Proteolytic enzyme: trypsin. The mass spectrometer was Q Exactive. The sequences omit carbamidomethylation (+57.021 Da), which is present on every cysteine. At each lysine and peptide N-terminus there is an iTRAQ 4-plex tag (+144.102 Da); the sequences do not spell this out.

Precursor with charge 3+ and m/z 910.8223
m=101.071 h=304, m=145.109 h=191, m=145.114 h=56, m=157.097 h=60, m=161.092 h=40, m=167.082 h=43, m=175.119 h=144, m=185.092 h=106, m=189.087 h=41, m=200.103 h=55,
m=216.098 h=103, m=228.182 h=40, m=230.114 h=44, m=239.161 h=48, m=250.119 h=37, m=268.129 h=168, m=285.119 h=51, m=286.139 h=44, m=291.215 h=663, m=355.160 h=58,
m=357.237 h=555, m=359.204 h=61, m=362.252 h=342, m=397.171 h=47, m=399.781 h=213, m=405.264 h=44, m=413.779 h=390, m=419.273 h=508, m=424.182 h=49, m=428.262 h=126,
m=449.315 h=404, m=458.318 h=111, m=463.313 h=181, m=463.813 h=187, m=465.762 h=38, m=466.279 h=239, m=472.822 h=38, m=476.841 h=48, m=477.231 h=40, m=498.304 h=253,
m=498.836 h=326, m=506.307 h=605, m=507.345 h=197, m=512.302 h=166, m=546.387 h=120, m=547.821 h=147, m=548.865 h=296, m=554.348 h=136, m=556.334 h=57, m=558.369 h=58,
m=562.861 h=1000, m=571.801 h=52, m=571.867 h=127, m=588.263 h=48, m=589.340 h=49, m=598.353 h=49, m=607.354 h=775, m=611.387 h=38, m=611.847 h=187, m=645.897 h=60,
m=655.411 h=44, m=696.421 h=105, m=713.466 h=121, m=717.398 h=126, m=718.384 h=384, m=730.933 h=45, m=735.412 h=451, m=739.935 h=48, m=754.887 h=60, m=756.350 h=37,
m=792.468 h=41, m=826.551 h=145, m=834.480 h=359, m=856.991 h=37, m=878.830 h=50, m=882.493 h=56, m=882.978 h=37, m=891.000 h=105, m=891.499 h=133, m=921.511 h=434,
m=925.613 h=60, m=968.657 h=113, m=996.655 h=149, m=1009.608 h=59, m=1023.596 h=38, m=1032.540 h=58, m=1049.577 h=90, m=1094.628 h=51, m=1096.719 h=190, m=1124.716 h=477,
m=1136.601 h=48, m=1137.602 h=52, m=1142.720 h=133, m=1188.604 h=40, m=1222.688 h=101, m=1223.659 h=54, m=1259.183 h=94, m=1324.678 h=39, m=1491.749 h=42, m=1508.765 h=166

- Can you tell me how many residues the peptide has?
  22 residues in total.

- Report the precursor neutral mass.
  With 1.00728 as the proton mass, (m/z − 1.00728) × 3 = 2729.445 Da.

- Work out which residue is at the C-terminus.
  Lysine (K).

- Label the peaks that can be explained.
  101.071 = immonium Q, 145.109 = intact tag, 157.097 = internal PS-CO, 161.092 = internal ST-CO, 167.082 = internal PS-H2O, 185.092 = internal PS, 189.087 = internal ST, 200.103 = internal AQ, 216.098 = internal SQ, 230.114 = internal QT, 268.129 = internal PST-H2O, 286.139 = internal PST, 291.215 = y1, 357.237 = b4-H3PO4++, 359.204 = y6-H2O++, 362.252 = y2, 413.779 = b5-H3PO4++, 419.273 = y3, 463.313 = b6-H3PO4++, 463.813 = b6-H3PO4++ iso1, 498.836 = b7-H3PO4++, 506.307 = y4, 512.302 = b6++, 547.821 = b7++, 562.861 = b8-H3PO4++, 588.263 = internal PSTSSQ, 589.340 = y5-H2O, 607.354 = y5, 611.387 = b9-H3PO4++, 611.847 = b8++, 713.466 = b4-H3PO4, 717.398 = y6-H2O, 718.384 = y6-NH3, 735.412 = y6, 754.887 = y14++, 826.551 = b5-H3PO4, 834.480 = y7, 921.511 = y8, 925.613 = b6-H3PO4, 996.655 = b7-H3PO4, 1023.596 = b6, 1032.540 = y9-NH3, 1049.577 = y9, 1094.628 = b7, 1124.716 = b8-H3PO4, 1136.601 = y10, 1137.602 = y10 iso1, 1222.688 = b8, 1324.678 = y12, 1491.749 = y14-NH3, 1508.765 = y14

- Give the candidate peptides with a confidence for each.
  1) KRAS[+79.9663]LVAQPSTSSQSVQTSGAK (prob. 0.99)

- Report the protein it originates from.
  SAYSvFN domain-containing protein 1 (Saysd1, Q8K190), residues 13 to 34.

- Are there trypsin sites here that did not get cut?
  2, C-terminal to K1 and R2.

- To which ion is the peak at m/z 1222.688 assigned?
  The annotation at m/z 1222.688 is b8, which stands for the first 8 residues (KRASLVAQ), charge 1+.

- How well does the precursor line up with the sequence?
  Since the calculated m/z is 910.8219, the error works out to +0.4 ppm.